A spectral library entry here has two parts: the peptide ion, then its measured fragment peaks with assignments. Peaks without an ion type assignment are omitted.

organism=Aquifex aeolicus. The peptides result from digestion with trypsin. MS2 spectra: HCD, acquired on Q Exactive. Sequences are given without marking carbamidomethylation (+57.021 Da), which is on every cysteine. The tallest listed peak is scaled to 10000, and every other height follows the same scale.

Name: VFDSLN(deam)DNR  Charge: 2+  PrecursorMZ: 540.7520
175.119;800 y_1
201.123;416 internal SL
219.149;7559 a_2
235.108;413 internal FD-CO
247.144;2017 b_2
263.103;787 internal FD
289.162;5288 y_2
332.123;476 internal FDS-H2O
350.136;562 internal FDS
362.171;975 b_3
404.189;3452 y_3
502.189;544 y_4-NH3
519.216;4561 y_4
632.300;1709 y_5
719.332;5552 y_6
816.350;875 y_7-H2O
834.359;10000 y_7
981.426;2971 y_8
Confidence: near certain

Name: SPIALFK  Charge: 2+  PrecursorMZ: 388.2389
157.097;8354 a_2
183.149;4885 internal PI-CO
185.090;2111 b_2
185.127;1591 internal IA
211.144;1353 internal PI
276.171;1339 y_2-H2O
282.180;1725 internal PIA
294.182;4353 y_2
298.211;1573 internal IAL
344.722;10000 y_6++
407.266;1227 y_3
478.300;8506 y_4
591.385;7329 y_5
688.436;1808 y_6
Confidence: near certain

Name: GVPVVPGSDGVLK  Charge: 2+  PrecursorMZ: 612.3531
169.133;2935 internal VP-CO
197.128;5889 internal VP
254.150;469 b_3
296.196;2671 internal VPV
353.218;1080 b_4
386.712;668 y_8++
416.287;639 y_4
424.291;468 a_5
436.248;445 y_9++
452.288;473 b_5
513.231;511 internal PGSDGV
534.308;1182 y_11++
675.365;439 y_7
754.407;351 y_8-H2O
772.419;10000 y_8
871.487;2544 y_9
970.552;457 y_10
1067.610;579 y_11
Confidence: near certain

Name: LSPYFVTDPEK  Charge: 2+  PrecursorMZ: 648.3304
173.128;2160 a_2
201.123;1202 b_2
373.208;8036 y_3
408.192;2610 internal PYF
488.236;700 y_4
548.272;4094 y_9++
589.284;2084 y_5
688.350;3903 y_6
723.334;2394 internal PYFVTD
835.419;10000 y_7
998.483;4565 y_8
1095.532;3404 y_9
Confidence: near certain

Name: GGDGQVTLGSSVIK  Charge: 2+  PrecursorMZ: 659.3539
230.077;1643 b_3
242.187;905 y_2-H2O
260.197;1586 y_2
287.098;935 b_4
301.116;1674 internal DGQ
397.146;1300 b_5-H2O
398.129;1811 b_5-NH3
415.156;967 b_5
590.350;5110 y_6
703.434;3530 y_7
804.483;10000 y_8
903.544;5593 y_9
Confidence: near certain